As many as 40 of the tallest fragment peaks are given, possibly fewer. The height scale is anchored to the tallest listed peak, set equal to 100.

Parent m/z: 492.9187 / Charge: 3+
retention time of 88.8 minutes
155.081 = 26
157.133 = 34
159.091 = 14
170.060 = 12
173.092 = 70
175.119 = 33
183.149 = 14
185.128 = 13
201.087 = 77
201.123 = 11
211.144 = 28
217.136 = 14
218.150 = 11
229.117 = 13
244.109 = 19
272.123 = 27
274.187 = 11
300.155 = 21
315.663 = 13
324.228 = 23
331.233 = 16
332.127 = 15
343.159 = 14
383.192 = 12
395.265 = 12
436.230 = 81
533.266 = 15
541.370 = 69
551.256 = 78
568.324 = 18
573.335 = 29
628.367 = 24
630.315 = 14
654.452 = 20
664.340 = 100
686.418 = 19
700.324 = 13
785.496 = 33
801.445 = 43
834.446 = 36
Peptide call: AAEAATQGILDFNR
Confidence in the match: 99%
Molecular formula: C63H101N19O22
Bond coverage: 8 of 13
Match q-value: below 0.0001
Protein's organism: Ruegeria pomeroyi
Observed mass: 1475.734 Da
Residues the ladder does not order: A1-E3, A5-Q7, F12-N13
Peak labels: 175.119 y1 +R, 436.230 y3 +FN, 551.256 y4 +D, 664.340 y5 +L, 834.446 y7 +GI, 272.123 b3 +AAE, 343.159 b4 +A, 700.324 b8

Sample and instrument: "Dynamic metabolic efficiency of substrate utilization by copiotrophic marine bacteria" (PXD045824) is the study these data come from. The study covers Alteromonas macleodii and Ruegeria pomeroyi DSS-3. Digest: trypsin. The data come from Orbitrap Fusion.